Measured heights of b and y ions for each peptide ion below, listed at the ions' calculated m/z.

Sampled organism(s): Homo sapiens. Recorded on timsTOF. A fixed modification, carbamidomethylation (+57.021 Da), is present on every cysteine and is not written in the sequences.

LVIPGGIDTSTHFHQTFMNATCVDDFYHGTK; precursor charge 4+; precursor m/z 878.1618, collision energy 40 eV
(213.160,100) b2
(305.182,42) y3
(326.244,67) b3
(434.203,66) y7^2+
(442.241,49) y4
(541.251,54) y9^2+
(605.304,13) y5
(621.266,56) y10^2+
(671.790,66) y11^2+
(707.309,36) y12^2+
(752.373,33) y6
(764.330,51) y13^2+
(867.400,54) y7
(953.909,49) y16^2+
(982.427,46) y8
(1017.938,29) y17^2+
(1049.015,45) b19^2+
(1081.495,48) y9
(1160.001,50) y19^2+
(1241.526,53) y10
(1279.055,42) y21^2+
(1322.571,53) y22^2+
(1430.608,42) y24^2+
(1515.661,9) y26^2+

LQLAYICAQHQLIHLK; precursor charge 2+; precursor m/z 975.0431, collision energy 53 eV
(260.197,100) y2
(355.234,79) b3
(426.271,76) b4
(510.340,32) y4
(589.334,46) b5
(623.424,39) y5
(702.419,41) b6
(751.482,31) y6
(1016.600,35) y8
(1247.668,31) y10
(1552.830,44) b13

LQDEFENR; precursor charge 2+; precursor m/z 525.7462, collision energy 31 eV
(242.150,9) b2
(289.162,20) y2
(357.177,11) b3
(418.204,38) y3
(486.219,9) b4
(565.273,40) y4
(694.315,35) y5
(809.342,100) y6
(937.401,35) y7

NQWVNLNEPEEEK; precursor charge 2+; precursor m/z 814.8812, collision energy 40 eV
(243.109,42) b2
(429.188,44) b3
(528.257,53) b4
(631.293,60) y5
(642.299,86) b5
(760.336,53) y6
(874.379,32) y7
(987.463,38) y8
(998.469,13) b8
(1101.506,19) y9
(1200.574,52) y10
(1386.654,100) y11

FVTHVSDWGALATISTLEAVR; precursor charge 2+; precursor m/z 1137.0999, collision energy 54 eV
(247.144,100) b2
(345.224,23) y3
(474.267,40) y4
(485.251,98) b4
(584.319,95) b5
(671.351,44) b6
(688.399,54) y6
(775.431,59) y7
(786.378,65) b7
(888.515,67) y8
(972.457,40) b8
(989.563,52) y9
(1029.479,61) b9
(1060.600,42) y10
(1100.516,54) b10
(1173.684,84) y11
(1213.600,56) b11
(1244.721,55) y12
(1284.637,48) b12
(1301.742,78) y13
(1487.822,70) y14
(1498.769,8) b14
(1689.881,34) y16

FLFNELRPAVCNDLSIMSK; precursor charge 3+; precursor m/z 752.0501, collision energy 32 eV
(261.160,86) b2
(565.301,51) y5
(594.332,85) b10^2+
(651.314,85) b5
(667.826,79) y12^2+
(678.385,21) y6
(802.418,84) y14^2+
(866.940,68) y15^2+
(907.455,62) y8
(923.961,80) y16^2+
(997.495,100) y17^2+
(1054.037,83) y18^2+
(1067.486,41) y9

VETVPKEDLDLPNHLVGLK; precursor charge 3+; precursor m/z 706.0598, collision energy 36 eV
(229.118,45) b2
(317.218,42) y3
(330.166,75) b3
(333.719,7) y6^2+
(416.287,65) y4
(439.266,100) y8^2+
(495.808,78) y9^2+
(526.287,7) b5
(666.430,52) y6
(731.899,54) y13^2+
(780.473,33) y7
(794.404,51) b14^2+
(844.473,89) y15^2+
(850.946,61) b15^2+
(877.525,96) y8
(894.007,59) y16^2+
(898.452,8) b8
(900.481,64) b16^2+
(928.991,36) b17^2+
(1011.536,22) b9
(1105.636,36) y10
(1126.563,39) b10

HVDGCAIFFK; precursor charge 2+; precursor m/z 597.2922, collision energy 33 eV
(237.135,48) b2
(409.183,80) b4
(441.250,86) y3
(569.214,40) b5
(640.251,83) b6
(753.335,68) b7
(842.423,33) y7
(900.403,79) b8
(957.450,100) y8
(1047.472,62) b9
(1056.518,37) y9

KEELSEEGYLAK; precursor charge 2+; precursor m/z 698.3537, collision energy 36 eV
(258.145,9) b2
(331.234,53) y3
(387.187,43) b3
(494.297,100) y4
(500.271,54) b4
(551.319,56) y5
(587.304,44) b5
(680.361,32) y6
(716.346,51) b6
(809.404,42) y7
(845.389,53) b7
(896.436,77) y8
(902.410,29) b8
(1009.520,61) y9
(1065.474,63) b9
(1138.563,63) y10
(1178.558,18) b10
(1249.595,36) b11
(1267.605,7) y11

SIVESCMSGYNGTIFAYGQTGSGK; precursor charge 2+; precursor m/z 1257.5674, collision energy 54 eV
(429.234,100) b4
(577.294,52) y6
(676.297,24) b6
(797.379,56) y8
(1015.484,71) y10
(1128.568,65) y11
(1229.616,82) y12

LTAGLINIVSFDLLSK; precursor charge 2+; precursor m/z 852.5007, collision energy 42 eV
(343.198,39) b4
(347.229,24) y3
(456.282,49) b5
(460.313,15) y4
(569.366,45) b6
(575.340,67) y5
(683.409,33) b7
(722.408,10) y6
(796.493,27) b8
(809.440,51) y7
(908.509,100) y8
(1021.593,22) y9
(1129.662,19) b11
(1135.636,46) y10
(1248.720,38) y11

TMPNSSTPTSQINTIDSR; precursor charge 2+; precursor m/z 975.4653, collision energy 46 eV
(377.178,88) y3
(719.303,69) b7
(818.437,100) y7
(917.403,68) b9
(1033.527,10) y9
(1231.628,40) y11